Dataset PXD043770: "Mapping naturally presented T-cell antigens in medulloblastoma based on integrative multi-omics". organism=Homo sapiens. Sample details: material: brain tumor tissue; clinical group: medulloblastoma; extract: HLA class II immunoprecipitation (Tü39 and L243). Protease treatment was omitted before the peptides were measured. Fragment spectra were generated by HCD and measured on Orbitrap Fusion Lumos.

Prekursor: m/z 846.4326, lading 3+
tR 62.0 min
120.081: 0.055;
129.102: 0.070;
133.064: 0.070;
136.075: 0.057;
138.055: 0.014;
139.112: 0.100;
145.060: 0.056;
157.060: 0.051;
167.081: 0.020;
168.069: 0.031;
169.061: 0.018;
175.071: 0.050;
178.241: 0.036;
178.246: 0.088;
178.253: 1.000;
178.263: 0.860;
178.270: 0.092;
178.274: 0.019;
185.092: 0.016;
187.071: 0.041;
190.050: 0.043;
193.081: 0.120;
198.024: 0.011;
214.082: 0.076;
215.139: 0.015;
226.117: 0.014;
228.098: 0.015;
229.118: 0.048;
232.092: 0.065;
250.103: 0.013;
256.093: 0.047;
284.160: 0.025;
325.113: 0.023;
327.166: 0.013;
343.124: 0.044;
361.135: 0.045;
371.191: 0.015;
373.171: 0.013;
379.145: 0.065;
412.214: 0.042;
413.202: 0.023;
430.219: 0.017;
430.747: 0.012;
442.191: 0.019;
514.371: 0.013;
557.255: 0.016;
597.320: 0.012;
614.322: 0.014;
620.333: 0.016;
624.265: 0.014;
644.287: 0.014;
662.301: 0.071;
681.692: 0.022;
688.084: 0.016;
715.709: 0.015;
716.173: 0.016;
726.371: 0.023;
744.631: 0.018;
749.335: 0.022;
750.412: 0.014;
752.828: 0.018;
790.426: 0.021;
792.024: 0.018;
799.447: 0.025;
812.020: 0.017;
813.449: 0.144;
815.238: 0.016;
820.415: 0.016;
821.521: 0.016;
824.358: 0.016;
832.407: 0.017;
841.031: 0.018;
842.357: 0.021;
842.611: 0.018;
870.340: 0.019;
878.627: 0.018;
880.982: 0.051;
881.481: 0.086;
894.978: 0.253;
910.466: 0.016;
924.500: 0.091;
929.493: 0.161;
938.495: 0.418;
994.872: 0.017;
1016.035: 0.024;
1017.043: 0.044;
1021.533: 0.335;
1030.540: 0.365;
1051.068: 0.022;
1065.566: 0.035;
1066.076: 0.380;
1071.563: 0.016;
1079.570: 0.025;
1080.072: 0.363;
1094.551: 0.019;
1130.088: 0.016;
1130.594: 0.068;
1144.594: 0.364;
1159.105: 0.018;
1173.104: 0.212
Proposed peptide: WSRPQAPITGYRIVYSPSVEGSS [fairly confident]
Elemental formula: C114H173N31O35
Mass error: +1.9 ppm
Protein match: Fibronectin (FN1, P02751)
Location: 831-853
Protein's organism: Homo sapiens
Residues the ladder does not order: W1-R3, P4-A6, I8-V14, P17-S18
Peak annotations: 136.075 = immonium Y | 145.060 = int GS | 167.081 = int SP-H2O | 169.061 = int EG-H2O | 175.071 = y2-H2O | 185.092 = int SP | 187.071 = int EG | 193.081 = y2 | 215.139 = int IT | 226.117 = int PQ | 229.118 = int VE | 232.092 = y3-H2O | 250.103 = y3 | 284.160 = int PSV | 361.135 = y4-H2O | 371.191 = int SPSV | 373.171 = int SVEG | 379.145 = y4 | 412.214 = b7++ | 413.202 = int PSVE | 430.219 = b3 | 557.255 = int PSVEGS | 644.287 = y7-H2O | 662.301 = y7 | 726.371 = b6 | 749.335 = y8 | 813.449 = b14++ | 894.978 = b15++ | 929.493 = b16-H2O++ | 938.495 = b16++ | 1021.533 = b18-H2O++ | 1030.540 = b18++ | 1071.563 = b19-NH3++ | 1080.072 = b19++ | 1144.594 = b20++ | 1173.104 = b21++